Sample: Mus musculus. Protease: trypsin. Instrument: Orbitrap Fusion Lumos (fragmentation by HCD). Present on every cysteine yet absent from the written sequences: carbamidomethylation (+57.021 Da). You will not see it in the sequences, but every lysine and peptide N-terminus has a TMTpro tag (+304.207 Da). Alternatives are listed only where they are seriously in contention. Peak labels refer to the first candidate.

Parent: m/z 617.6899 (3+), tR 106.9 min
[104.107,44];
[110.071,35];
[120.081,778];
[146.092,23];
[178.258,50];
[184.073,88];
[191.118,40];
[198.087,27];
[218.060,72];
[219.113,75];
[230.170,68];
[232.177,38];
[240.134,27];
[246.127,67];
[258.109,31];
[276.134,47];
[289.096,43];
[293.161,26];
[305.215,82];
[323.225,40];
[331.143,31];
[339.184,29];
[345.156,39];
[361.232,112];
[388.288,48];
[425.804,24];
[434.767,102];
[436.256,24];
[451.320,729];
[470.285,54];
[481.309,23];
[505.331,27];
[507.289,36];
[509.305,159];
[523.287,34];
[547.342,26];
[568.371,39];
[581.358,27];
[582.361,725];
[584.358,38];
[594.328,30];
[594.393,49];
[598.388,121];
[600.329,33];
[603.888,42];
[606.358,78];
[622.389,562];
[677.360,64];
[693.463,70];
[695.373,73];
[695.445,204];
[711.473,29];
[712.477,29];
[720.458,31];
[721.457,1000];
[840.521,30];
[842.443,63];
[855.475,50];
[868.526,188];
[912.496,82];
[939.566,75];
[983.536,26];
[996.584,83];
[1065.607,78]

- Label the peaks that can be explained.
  [(451.320, "y_1"), (582.361, "y_2"), (695.445, "y_3"), (855.475, "y_4"), (912.496, "y_5"), (983.536, "y_6"), (509.305, "b_2"), (622.389, "b_3"), (721.457, "b_4"), (868.526, "b_5"), (939.566, "b_6"), (996.584, "b_7"), (481.309, "a_2"), (594.393, "a_3"), (693.463, "a_4"), (191.118, "internal FA-28"), (218.060, "internal GC"), (219.113, "internal FA"), (276.134, "internal FAG"), (289.096, "internal AGC"), (331.143, "internal GCL"), (120.081, "immonium F"), (305.215, "cleaved tag")]

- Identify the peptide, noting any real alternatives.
  GFLVFAGCLMK (confidence 99%)

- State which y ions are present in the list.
  y1, y2, y3, y4, y5 and y6.

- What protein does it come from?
  D-beta-hydroxybutyrate dehydrogenase, mitochondrial (Bdh1, Q80XN0), residues 79 to 89.

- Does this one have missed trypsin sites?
  No, none.

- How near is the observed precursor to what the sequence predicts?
  Calculated m/z: 617.6887; error: +1.9 ppm.